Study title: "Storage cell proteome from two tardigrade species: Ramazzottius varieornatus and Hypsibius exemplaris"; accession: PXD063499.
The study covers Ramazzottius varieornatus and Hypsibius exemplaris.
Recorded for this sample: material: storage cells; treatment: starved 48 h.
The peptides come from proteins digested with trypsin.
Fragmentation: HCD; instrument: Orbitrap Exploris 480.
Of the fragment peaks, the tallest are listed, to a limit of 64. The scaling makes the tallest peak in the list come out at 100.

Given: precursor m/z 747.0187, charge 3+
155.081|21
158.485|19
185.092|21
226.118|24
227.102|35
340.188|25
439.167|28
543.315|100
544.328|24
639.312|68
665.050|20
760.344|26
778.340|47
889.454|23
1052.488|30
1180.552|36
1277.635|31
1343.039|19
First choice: QM(ox)YPEIPSPGAYW(diox)QPPTTK
How sure: about even, 40%
Observed mass: 2238.034 Da
Peaks accounted for:
- y5, 543.315
- y7, 889.454
- y8, 1052.488
- y10, 1180.552
- y11, 1277.635
- y11++, 639.312
- b3, 439.167
- b6, 778.340
- b6-H2O, 760.344
- internal PG, 155.081
- internal PS, 185.092
- internal QP, 226.118
- internal PE, 227.102
- internal PEI, 340.188